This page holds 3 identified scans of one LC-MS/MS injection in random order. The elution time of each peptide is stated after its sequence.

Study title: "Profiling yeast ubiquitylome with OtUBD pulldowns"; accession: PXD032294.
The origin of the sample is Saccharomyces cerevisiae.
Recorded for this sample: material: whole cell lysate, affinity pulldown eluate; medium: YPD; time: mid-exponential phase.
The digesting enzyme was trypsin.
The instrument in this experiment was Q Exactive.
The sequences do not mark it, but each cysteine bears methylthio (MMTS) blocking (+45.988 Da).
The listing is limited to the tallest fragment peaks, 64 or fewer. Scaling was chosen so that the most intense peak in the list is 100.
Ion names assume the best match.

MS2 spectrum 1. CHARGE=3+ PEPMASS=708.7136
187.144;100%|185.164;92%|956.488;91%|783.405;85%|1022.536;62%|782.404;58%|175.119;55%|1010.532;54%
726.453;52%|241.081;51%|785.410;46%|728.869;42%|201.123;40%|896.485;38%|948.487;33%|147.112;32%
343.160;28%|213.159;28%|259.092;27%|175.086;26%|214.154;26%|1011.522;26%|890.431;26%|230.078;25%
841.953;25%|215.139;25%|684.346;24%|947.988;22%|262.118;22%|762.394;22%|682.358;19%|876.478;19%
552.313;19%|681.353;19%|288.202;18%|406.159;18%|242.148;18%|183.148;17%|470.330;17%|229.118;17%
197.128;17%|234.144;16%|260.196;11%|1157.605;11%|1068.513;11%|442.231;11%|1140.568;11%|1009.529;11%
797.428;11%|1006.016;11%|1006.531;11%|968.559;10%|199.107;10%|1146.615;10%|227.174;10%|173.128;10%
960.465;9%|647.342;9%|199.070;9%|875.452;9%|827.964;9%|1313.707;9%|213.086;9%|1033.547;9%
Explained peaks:
| m/z | ion |
|---|---|
| 175.119 | y1 |
| 185.164 | a2 |
| 213.159 | b2 |
| 343.160 | int. NDL |
| 442.231 | b4 |
| 647.342 | y10(2+) |
| 684.346 | y5 |
| 728.869 | y11(2+) |
| 785.410 | y12(2+) |
| 797.428 | y6 |
| 841.953 | y13(2+) |
| 956.488 | y15(2+) |
| 1006.016 | y16(2+) |
| 1022.536 | y8 |
Matches:
#1 IVNDLIYRDPQLFSQFR (prob. 0.99)
RT: 139.7 min

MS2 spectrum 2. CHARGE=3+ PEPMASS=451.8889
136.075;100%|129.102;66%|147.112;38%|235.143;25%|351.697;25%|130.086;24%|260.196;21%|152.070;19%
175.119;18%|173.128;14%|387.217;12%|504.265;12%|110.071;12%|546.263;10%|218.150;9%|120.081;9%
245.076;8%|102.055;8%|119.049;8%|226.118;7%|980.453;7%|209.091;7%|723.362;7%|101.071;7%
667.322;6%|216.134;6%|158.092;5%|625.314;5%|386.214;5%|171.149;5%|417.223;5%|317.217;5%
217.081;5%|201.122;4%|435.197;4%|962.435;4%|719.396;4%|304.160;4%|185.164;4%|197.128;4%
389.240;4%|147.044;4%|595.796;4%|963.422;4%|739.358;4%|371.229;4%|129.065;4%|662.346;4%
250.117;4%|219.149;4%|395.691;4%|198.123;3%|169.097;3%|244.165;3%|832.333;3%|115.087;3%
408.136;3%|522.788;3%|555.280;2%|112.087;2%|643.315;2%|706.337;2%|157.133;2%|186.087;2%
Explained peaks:
| m/z | ion |
|---|---|
| 101.071 | Q immonium |
| 102.055 | E immonium |
| 129.102 | y1-18 |
| 130.086 | y1-17 |
| 136.075 | Y immonium |
| 147.112 | y1 |
| 235.143 | a2 |
| 260.196 | y2 |
| 371.229 | y3-18 |
| 389.240 | y3 |
| 504.265 | y4 |
| 546.263 | y9(2+) |
| 595.796 | y10(2+) |
| 719.396 | y6 |
Matches:
#1 YVDEQSKN(+0.98)ELK (prob. 0.99)
RT: 37.0 min

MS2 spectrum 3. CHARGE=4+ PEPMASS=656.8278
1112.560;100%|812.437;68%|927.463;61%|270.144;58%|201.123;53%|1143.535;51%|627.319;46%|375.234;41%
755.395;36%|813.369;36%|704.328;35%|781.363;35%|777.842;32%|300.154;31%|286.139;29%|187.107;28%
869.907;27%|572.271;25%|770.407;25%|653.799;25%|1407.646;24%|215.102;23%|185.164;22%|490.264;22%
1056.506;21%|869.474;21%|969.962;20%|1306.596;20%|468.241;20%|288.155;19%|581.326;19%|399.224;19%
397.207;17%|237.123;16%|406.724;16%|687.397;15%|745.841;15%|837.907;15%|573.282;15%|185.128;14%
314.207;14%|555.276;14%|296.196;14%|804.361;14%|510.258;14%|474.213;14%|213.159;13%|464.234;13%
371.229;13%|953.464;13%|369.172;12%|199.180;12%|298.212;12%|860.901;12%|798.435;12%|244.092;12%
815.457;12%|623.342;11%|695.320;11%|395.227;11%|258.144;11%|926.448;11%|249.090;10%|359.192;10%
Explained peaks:
| m/z | ion |
|---|---|
| 185.128 | int. LA |
| 185.164 | int. VL-28 |
| 187.107 | int. DV-28 |
| 201.123 | int. SL |
| 213.159 | int. VL |
| 215.102 | int. DV |
| 237.123 | y4-17(2+) |
| 249.090 | int. M(+15.99)T |
| 270.144 | b3-18 |
| 286.139 | int. ADV |
| 288.155 | b3 |
| 296.196 | int. LSI-18 |
| 298.212 | int. ILA |
| 300.154 | int. LAD |
| 314.207 | int. LSI |
| 359.192 | b4 |
| 375.234 | y3 |
| 399.224 | int. LADV |
| 406.724 | y7(2+) |
| 464.234 | y8(2+) |
| 474.213 | b5 |
| 490.264 | y4 |
| 555.276 | b6-18 |
| 572.271 | y10(2+) |
| 573.282 | b6 |
| 627.319 | y5 |
| 653.799 | y11(2+) |
| 695.320 | y12-18(2+) |
| 704.328 | y12(2+) |
| 745.841 | y13-64(2+) |
| 755.395 | b8-18 |
| 777.842 | y13(2+) |
| 781.363 | y14-64(2+) |
| 804.361 | y14-18(2+) |
| 812.437 | y7 |
| 813.369 | y14(2+) |
| 837.907 | y15-64(2+) |
| 860.901 | y15-18(2+) |
| 869.907 | y15(2+) |
| 926.448 | y16(2+) |
| 927.463 | y8 |
| 969.962 | y17(2+) |
| 1056.506 | y9 |
| 1143.535 | y10 |
| 1306.596 | y11 |
| 1407.646 | y12 |
Matches:
#1 SSLADVLSILAM(+15.99)TYSEN(+0.98)GKHDSLR (prob. 0.99)
RT: 161.6 min